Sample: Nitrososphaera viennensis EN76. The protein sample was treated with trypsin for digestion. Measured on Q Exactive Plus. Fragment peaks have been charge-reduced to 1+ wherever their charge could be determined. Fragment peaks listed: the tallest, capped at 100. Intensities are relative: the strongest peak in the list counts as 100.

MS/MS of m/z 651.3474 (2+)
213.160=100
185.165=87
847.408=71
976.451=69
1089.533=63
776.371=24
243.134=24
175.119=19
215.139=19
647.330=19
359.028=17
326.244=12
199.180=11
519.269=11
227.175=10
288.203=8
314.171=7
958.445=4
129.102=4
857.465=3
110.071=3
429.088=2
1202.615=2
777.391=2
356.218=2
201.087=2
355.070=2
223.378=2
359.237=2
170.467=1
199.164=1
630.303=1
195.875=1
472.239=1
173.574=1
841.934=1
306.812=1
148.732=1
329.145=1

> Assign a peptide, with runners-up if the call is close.
VLLEAEQC(+57.02)AIR
Match confidence: 99%
Lower-ranked matches: -

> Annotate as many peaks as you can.
| m/z | ion |
|---|---|
| 175.12 | y1 |
| 288.20 | y2 |
| 359.24 | y3 |
| 519.27 | y4 |
| 647.33 | y5 |
| 776.37 | y6 |
| 847.41 | y7 |
| 976.45 | y8 |
| 1089.53 | y9 |
| 1202.62 | y10 |
| 213.16 | b2 |
| 326.24 | b3 |
| 630.30 | y5-NH3 |
| 958.45 | y8-H2O |
| 185.17 | a2 |
| 199.18 | internal LL-CO |
| 201.09 | internal EA |
| 215.14 | internal LE-CO |
| 227.18 | internal LL |
| 243.13 | internal LE |
| 314.17 | internal LEA |
| 329.15 | internal AEQ |
| 356.22 | internal LLE |

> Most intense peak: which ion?
For m/z 213.160, the assignment is b2: the first 2 residues (VL), charge 1+.

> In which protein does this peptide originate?
Ferritin, Dps family protein (dps3, A0A060HM71), residues 125 to 135.

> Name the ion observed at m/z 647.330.
The ion y5 accounts for m/z 647.330: the last 5 residues (QCAIR), charge 1+.

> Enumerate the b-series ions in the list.
b2 and b3.